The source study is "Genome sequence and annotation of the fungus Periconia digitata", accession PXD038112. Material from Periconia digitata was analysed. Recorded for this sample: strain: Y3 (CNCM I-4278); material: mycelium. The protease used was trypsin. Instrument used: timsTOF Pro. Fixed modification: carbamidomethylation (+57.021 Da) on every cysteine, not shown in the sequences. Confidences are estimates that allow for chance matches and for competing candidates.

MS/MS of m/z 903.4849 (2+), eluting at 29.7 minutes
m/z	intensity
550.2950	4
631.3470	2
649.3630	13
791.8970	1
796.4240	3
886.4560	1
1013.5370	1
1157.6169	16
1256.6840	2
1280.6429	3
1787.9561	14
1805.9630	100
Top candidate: EHGLLVPAINVNDSVTK
P(correct): 60%
Observed mass: 1804.955 Da
Assignments:
- y(11), 1157.62
- y(12), 1256.68
- b(5), 550.30
- b(6), 649.36
- b(6)-H2O, 631.35